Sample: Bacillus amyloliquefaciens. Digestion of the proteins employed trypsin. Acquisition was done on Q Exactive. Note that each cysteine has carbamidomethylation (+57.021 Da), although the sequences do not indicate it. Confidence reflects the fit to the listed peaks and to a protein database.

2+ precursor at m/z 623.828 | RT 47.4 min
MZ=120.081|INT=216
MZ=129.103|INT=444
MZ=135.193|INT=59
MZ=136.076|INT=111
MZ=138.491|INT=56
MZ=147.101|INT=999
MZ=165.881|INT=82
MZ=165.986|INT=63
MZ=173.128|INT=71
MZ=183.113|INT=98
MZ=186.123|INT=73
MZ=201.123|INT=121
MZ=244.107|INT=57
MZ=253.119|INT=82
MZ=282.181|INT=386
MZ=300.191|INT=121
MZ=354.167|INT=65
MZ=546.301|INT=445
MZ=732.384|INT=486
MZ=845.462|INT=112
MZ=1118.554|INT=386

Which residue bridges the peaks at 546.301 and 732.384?
A gap of 186.083 fits tryptophan (W), residue mass 186.079.

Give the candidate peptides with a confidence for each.
KGDTLWGLSNR
Confidence in the match: 99%

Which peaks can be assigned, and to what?
732.38 [y6+]; 546.30 [y5+]; 1118.55 [y10+]; 845.46 [y7+]; 186.12 [b2+]

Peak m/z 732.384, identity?
Peak m/z 732.384 -> y6+: the last 6 residues (WGLSNR), charge 1+.

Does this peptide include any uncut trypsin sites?
1 (after K1).

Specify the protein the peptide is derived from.
LysM peptidoglycan-binding domain-containing protein (PV946_11750, A0AAP4DJD0), residues 32 to 42.